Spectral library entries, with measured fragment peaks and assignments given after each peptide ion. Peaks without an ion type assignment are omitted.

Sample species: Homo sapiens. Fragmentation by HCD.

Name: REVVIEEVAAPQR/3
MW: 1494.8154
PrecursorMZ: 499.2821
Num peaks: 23
175.120 19 y1
200.620 10 y3^2+
215.140 18 IE-CO internal
226.119 10 PQ internal
243.133 7 IE internal
259.093 9 EE internal
383.204 17 y3-NH3
400.232 52 y3
456.295 9 a4
471.269 45 y4
484.289 39 b4
542.307 100 y5
569.379 11 a5
597.377 40 b5
641.376 25 y6
698.422 7 a6
726.421 45 b6
752.406 12 y7-H2O
770.419 17 y7
827.463 16 a7
855.459 88 b7
899.459 7 y8
954.529 7 b8
Chance of being right: 0.99

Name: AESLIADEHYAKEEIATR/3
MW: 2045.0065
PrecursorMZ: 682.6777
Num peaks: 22
173.092 53 a2
173.129 20 SL-CO internal
175.119 23 y1
201.087 48 b2
201.124 17 SL internal
267.109 14 EH internal
270.109 30 b3-H2O
288.119 30 b3
383.195 16 b4-H2O
609.319 22 y10^2+
664.831 15 b12^2+
673.839 26 y11^2+
718.375 21 y6
731.351 19 y12^2+
766.871 100 y13^2+
823.414 84 y14^2+
846.475 16 y7
879.954 20 y15^2+
917.506 41 y8
923.472 66 y16^2+
1080.569 37 y9
1217.622 13 y10
Chance of being right: 0.99

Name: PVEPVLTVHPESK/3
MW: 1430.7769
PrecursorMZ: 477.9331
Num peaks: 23
110.072 21 imm. H
129.103 23 y1-H2O
147.113 7 y1
169.134 100 a2
173.129 45 TV-CO internal
197.129 59 b2
201.124 19 TV internal
229.119 7 VE internal
234.145 23 y2
299.153 6 y5^2+
310.213 6 PVL internal
326.171 23 b3
455.754 9 y8^2+
460.241 43 y4
504.282 6 b5-H2O
522.293 12 b5
553.815 17 y10^2+
579.288 8 y5-H2O
597.299 15 y5
609.332 13 y11-H2O^2+
696.369 9 y6
797.416 24 y7
910.500 22 y8
Chance of being right: 0.99